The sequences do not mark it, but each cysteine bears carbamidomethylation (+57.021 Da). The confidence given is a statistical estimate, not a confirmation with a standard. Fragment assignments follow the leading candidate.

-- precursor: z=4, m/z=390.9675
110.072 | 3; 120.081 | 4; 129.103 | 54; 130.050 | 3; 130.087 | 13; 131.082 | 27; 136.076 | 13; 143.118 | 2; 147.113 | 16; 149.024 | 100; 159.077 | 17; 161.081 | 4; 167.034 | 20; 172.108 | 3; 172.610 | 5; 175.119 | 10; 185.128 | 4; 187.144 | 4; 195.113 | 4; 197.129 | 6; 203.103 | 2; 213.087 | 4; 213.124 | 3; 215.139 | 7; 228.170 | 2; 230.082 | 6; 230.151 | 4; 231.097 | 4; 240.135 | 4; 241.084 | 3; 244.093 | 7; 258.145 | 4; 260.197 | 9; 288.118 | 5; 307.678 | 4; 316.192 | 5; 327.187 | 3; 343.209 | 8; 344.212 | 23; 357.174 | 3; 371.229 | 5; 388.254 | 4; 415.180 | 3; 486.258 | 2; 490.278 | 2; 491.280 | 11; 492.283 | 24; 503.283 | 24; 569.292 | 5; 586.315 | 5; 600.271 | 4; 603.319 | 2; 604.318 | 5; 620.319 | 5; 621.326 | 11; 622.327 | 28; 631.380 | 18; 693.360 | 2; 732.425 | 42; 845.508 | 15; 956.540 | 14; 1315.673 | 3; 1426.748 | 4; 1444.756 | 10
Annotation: 147.113: y1+ | 260.197: y2+ | 388.254: y3+ | 503.283: y4+ | 631.380: y5+ | 316.192: y5++ | 732.425: y6+ | 845.508: y7+ | 228.170: b2+ | 486.258: b4+ | 129.103: y1-H2O+ | 130.087: y1-NH3+ | 371.229: y3-NH3+ | 307.678: y5-NH3++ | 956.540: y8-H2O+ | 1315.673: y11-H2O+ | 1444.756: y12-NH3+ | 569.292: b5-H2O+ | 357.174: internal DQL
Matches:
  VKEETELTKDQLK (99%)
Modified residues: none | Chemical formula: C67H117N17O25 | Monoisotopic mass: 1559.8407 Da | Precursor error: +0.2 ppm | Matched intensity: 37% | Source protein: MPN domain-containing protein (SMACR_01502, A0A8S8ZL55) | Residues: 260-272

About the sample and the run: Species: Sordaria macrospora. Conditions of this sample: material: mycelium; medium: Sordaria Westergaard's medium with 50 nM biotin and 40 mg/L arginine; time: 4 days growth; treatment: biotin boost 10 µM, 30 min; extract: biotin affinity purification (Strep-Tactin). For digestion, trypsin was used. Which instrument? Q Exactive HF. Fragment m/z values are singly charged equivalents where a charge could be assigned, and as recorded otherwise.